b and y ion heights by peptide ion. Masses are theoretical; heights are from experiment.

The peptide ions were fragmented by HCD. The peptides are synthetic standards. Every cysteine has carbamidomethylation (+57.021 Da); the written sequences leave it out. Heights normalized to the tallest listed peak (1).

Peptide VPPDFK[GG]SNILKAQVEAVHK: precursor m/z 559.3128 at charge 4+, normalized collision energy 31
(147.113;0.11) y1+
(197.128;0.23) b2+
(228.134;0.03) y6+++
(284.172;0.09) y2+
(383.240;0.02) y3+
(454.277;0.08) y4+
(505.293;0.10) y9++
(518.288;0.03) b13+++
(561.835;0.25) y10++
(583.320;0.11) y5+
(594.325;0.02) b15+++
(609.348;0.05) y15+++
(618.377;0.11) y11++
(675.399;0.12) y12++
(677.380;0.02) b11++
(680.041;1.00) y17+++
(682.388;0.12) y6+
(712.392;0.28) y18+++
(718.915;0.19) y13++
(810.447;0.06) y7+
(839.984;0.03) y14++
(881.484;0.19) y8+
(913.518;0.05) y15++
(971.031;0.03) y16++
(1009.579;0.05) y9+

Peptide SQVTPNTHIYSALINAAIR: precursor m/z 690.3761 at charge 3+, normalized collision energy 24
(175.119;0.06) y1+
(216.098;0.86) b2+
(288.203;0.03) y2+
(315.166;0.19) b3+
(359.240;0.03) y3+
(416.214;0.11) b4+
(430.277;0.03) y4+
(433.212;0.02) b8++
(489.754;0.02) b9++
(513.267;0.02) b5+
(544.320;0.17) y5+
(614.801;0.03) b11++
(650.320;0.06) b12++
(657.404;0.15) y6+
(671.385;0.03) y12++
(706.862;0.03) b13++
(721.909;0.02) y13++
(763.404;0.07) b14++
(770.488;0.08) y7+
(778.931;0.02) y14++
(827.457;0.64) y15++
(841.525;0.04) y8+
(855.944;0.02) b16++
(877.981;0.83) y16++
(927.515;1.00) y17++
(1091.621;0.12) y10+
(1204.705;0.05) y11+
(1299.633;0.02) b12+

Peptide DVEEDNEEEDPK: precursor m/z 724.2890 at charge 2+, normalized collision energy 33
(147.113;0.09) y1+
(215.103;0.44) b2+
(244.166;1.00) y2+
(344.145;0.14) b3+
(359.193;0.10) y3+
(473.188;0.03) b4+
(488.235;0.08) y4+
(702.258;0.02) b6+
(746.320;0.06) y6+
(860.363;0.14) y7+
(975.390;0.25) y8+
(1104.433;0.24) y9+
(1233.475;0.20) y10+

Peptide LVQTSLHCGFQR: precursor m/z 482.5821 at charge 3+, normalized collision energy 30
(175.119;0.18) y1+
(213.160;0.48) b2+
(303.178;0.10) y2+
(334.153;0.02) y5++
(341.218;0.05) b3+
(402.682;0.50) y6++
(450.246;0.10) y3+
(459.224;0.18) y7++
(502.740;0.27) y8++
(507.267;0.43) y4+
(553.264;0.83) y9++
(617.293;0.60) y10++
(666.828;0.45) y11++
(667.298;1.00) y5+
(804.357;0.67) y6+
(917.441;0.18) y7+
(1004.473;0.35) y8+
(1105.521;0.18) y9+

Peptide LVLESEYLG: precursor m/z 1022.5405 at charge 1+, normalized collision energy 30
(189.123;0.04) y2+
(213.160;1.00) b2+
(326.244;0.49) b3+
(352.187;0.09) y3+
(455.286;0.46) b4+
(542.318;0.17) b5+
(671.361;0.33) b6+
(834.424;0.20) b7+

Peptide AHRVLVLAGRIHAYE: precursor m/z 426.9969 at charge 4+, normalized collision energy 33
(148.060;0.71) y1+
(183.106;0.10) b3++
(209.103;0.15) b2+
(232.640;0.12) b4++
(289.182;0.48) b5++
(311.124;0.36) y2+
(338.716;0.41) b6++
(358.561;0.13) b10+++
(365.204;0.19) b3+
(382.161;0.02) y3+
(395.258;0.31) b7++
(396.256;0.11) b11+++
(430.777;0.16) b8++
(441.942;0.41) b12+++
(458.735;0.03) y8++
(464.273;0.27) b4+
(465.621;0.05) b13+++
(515.277;0.06) y9++
(519.220;0.01) y4+
(537.338;0.80) b10++
(545.314;0.02) y14+++
(564.812;0.02) y10++
(577.357;0.38) b5+
(593.880;0.68) b11++
(662.410;1.00) b12++
(676.425;0.45) b6+
(697.928;0.16) b13++
(789.509;0.06) b7+
(845.426;0.04) y7+
(860.547;0.02) b8+
(916.464;0.09) y8+
(1029.548;0.04) y9+

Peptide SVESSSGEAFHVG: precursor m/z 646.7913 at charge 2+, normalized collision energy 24
(175.108;0.03) y2+
(187.108;1.00) b2+
(312.167;0.24) y3+
(316.150;0.42) b3+
(402.188;0.02) y8++
(403.182;0.16) b4+
(445.704;0.05) y9++
(459.235;0.16) y4+
(489.220;0.02) y10++
(490.214;0.06) b5+
(530.272;0.30) y5+
(553.741;0.39) y11++
(559.741;0.06) b11++
(577.246;0.04) b6+
(603.275;0.03) y12++
(609.275;0.04) b12++
(659.315;0.09) y6+
(716.336;0.46) y7+
(763.310;0.04) b8+
(803.368;0.49) y8+
(834.348;0.02) b9+
(890.400;0.39) y9+
(977.432;0.74) y10+
(981.416;0.02) b10+
(1106.475;0.72) y11+
(1118.475;0.03) b11+

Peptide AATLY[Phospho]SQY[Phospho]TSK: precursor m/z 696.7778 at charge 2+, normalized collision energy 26
(143.081;0.08) b2+
(147.113;0.06) y1+
(234.145;0.07) y2+
(244.129;0.29) b3+
(335.193;0.12) y3+
(357.213;0.06) b4+
(518.675;0.04) y7++
(575.217;0.41) y8++
(578.222;0.13) y4+
(600.243;0.12) b5+
(625.741;1.00) y9++
(661.259;0.08) y10++
(687.275;0.14) b6+
(706.281;0.07) y5+
(793.313;0.69) y6+
(1036.342;0.92) y7+
(1058.363;0.01) b8+
(1149.427;0.27) y8+
(1246.443;0.02) b10+
(1250.474;0.11) y9+